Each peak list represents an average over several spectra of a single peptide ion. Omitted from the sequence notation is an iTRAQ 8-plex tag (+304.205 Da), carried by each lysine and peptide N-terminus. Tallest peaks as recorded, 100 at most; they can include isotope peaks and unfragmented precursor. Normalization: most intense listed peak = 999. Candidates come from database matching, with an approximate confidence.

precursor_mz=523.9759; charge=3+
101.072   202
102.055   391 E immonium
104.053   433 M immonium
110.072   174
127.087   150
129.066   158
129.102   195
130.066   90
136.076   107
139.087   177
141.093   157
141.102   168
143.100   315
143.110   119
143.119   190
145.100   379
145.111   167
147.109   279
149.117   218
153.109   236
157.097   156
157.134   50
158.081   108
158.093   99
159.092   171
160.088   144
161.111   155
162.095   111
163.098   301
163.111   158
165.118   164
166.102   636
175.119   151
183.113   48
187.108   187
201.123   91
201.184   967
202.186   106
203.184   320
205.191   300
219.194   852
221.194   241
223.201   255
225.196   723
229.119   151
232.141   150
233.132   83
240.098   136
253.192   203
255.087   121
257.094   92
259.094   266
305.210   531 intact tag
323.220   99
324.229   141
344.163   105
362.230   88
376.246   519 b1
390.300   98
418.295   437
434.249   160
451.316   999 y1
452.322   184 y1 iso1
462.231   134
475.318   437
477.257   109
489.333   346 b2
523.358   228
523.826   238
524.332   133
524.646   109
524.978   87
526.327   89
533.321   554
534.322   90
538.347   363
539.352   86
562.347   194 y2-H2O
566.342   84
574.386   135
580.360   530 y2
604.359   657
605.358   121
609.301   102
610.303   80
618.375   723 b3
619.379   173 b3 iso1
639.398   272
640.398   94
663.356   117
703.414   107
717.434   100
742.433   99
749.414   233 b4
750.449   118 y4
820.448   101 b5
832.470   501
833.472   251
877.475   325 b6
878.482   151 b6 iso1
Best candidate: AIEMAGIEK
Confidence in the match: confident
Elemental formula: C55[13C]14H120N16[15N]2O20S; Matched intensity: 25%; Protein's organism: Escherichia coli; Order not fixed by the main ion series: none

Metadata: The sample under study is from Escherichia coli. The fragments were produced by HCD.